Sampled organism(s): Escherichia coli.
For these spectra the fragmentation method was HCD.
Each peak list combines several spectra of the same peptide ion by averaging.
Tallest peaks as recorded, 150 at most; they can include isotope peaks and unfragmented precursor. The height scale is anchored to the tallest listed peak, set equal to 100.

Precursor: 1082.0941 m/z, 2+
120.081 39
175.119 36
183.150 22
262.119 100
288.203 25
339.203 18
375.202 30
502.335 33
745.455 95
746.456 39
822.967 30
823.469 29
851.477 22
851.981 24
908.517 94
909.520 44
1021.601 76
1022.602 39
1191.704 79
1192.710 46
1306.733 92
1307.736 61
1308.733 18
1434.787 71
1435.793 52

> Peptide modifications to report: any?
No, there is none to report.

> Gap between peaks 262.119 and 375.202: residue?
Spacing 113.083 -> leucine or isoleucine (L/I), residue mass 113.084.

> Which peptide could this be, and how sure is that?
FNLSGPIQDGLLYGSVTLLR
Posterior probability: 0.99

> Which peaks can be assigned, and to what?
120.08 F immonium, 175.12 y1, 262.12 b2, 288.20 y2, 339.20 internal PIQ, 375.20 b3, 502.34 y4, 745.46 y7, 746.46 y7 13C, 822.97 y15^2+, 823.47 y15^2+ 13C, 851.48 y16^2+, 851.98 y16^2+ 13C, 908.52 y8, 909.52 y8 13C, 1021.60 y9, 1022.60 y9 13C, 1191.70 y11, 1192.71 y11 13C, 1306.73 y12, 1307.74 y12 13C, 1308.73 y12 13C2, 1434.79 y13, 1435.79 y13 13C